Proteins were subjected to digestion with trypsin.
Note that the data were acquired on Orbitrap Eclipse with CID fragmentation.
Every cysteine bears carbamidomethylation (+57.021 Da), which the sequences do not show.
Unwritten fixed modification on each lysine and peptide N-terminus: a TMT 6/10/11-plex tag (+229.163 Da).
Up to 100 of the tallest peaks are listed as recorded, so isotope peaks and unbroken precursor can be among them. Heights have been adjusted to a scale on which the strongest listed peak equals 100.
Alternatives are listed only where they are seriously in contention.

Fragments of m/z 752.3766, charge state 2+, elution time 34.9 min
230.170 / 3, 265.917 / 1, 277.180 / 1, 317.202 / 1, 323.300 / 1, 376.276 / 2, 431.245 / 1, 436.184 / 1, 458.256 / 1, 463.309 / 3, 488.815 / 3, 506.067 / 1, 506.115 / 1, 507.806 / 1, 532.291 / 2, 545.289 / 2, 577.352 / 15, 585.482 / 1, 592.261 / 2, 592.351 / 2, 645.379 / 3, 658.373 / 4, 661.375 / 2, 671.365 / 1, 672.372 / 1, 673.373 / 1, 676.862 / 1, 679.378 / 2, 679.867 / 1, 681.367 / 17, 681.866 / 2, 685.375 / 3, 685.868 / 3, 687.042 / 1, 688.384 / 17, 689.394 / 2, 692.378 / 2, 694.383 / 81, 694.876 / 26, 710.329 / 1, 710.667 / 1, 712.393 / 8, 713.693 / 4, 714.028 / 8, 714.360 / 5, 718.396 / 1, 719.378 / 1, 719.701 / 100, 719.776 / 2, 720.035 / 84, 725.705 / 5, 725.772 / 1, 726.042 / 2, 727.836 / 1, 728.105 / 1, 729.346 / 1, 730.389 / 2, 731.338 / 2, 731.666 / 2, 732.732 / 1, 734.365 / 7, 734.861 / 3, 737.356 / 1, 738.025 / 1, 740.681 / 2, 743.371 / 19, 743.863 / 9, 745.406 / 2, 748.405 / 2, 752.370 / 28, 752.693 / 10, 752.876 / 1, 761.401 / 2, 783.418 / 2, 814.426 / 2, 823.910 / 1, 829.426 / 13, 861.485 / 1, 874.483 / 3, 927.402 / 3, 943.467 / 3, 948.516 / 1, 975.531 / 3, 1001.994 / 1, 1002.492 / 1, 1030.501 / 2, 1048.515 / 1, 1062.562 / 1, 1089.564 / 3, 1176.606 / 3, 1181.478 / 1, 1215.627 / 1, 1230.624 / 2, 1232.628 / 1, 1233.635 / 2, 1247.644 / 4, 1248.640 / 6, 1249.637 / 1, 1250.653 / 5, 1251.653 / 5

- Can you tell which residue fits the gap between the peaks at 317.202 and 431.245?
  The residue matching the gap of 114.043 is asparagine (N), residue mass 114.043.

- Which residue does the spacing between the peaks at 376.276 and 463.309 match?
  A difference of 87.033 is observed; it matches serine (S), residue mass 87.032.

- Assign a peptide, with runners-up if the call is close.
    SNTIS(ph)DNSK: 99%

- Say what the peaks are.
  743.371  p-H2O(2+)
577.352  y3
829.426  b6-H3PO4
743.863  p-NH3(2+)
874.483  y6-H3PO4
463.309  y2
975.531  y7-H3PO4
230.170  cleaved tag
943.467  b7-H3PO4
927.402  b6
645.379  b4
376.276  y1
692.378  y4
532.291  b3
1030.501  b8-H3PO4
545.289  y8-H3PO4(2+)
761.401  y5-H3PO4
317.202  b1
431.245  b2

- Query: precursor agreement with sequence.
  From the calculated m/z, 752.3765, an error of +0.2 ppm follows.